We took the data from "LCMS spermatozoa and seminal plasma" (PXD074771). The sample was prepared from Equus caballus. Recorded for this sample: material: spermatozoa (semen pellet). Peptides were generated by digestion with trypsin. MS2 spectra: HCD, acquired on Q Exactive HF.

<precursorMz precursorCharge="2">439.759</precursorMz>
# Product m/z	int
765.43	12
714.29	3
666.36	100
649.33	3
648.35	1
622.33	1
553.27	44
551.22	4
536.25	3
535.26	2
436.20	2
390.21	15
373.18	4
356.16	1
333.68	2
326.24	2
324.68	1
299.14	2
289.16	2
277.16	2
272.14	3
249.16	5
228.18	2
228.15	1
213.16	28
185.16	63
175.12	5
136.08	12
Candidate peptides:
  LVIYTNR 0.99
Mods: none
Bonds covered: 6 of 6
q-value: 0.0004
Protein match: Jacalin-type lectin domain-containing protein (A0A3Q2GSZ5)
Position in protein: 237-243
Precursor neutral mass: 877.503 Da
Order not shown by the fragments: none
What each peak is:
136.08,imm(Y)
175.12,y1
185.16,a2
213.16,b2
249.16,internal IY-CO
272.14,y2-NH3
277.16,internal IY
289.16,y2
324.68,y5-H2O(2+)
326.24,b3
333.68,y5(2+)
373.18,y3-NH3
390.21,y3
535.26,y4-H2O
536.25,y4-NH3
553.27,y4
648.35,y5-H2O
649.33,y5-NH3
666.36,y5
765.43,y6